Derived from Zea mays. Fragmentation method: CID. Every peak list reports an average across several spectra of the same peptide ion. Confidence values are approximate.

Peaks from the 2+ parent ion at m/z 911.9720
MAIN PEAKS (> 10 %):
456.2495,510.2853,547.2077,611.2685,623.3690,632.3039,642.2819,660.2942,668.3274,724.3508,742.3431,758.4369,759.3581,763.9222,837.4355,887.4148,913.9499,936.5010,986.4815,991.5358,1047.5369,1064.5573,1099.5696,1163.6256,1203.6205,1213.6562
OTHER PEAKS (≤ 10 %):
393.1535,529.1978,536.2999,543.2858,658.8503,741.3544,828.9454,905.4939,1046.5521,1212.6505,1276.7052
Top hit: SEAMQLVQVIIPAESAH (prob. 90%)
Order not shown by the fragments: S1-Q5, P12-H17
Ions assigned:
| m/z | ion |
|---|---|
| 529.1978 | b5-H2O |
| 547.2077 | b5 |
| 611.2685 | y6 |
| 632.3039 | a6 |
| 642.2819 | b6-H2O |
| 660.2942 | b6 |
| 724.3508 | y7 |
| 741.3544 | b7-H2O |
| 759.3581 | b7 |
| 837.4355 | y8 |
| 887.4148 | b8 |
| 936.5010 | y9 |
| 986.4815 | b9 |
| 1046.5521 | y10-H2O |
| 1047.5369 | y10-NH3 |
| 1064.5573 | y10 |
| 1099.5696 | b10 |
| 1163.6256 | y11 |
| 1212.6505 | b11 |
| 1213.6562 | b11 isotope |
| 1276.7052 | y12 |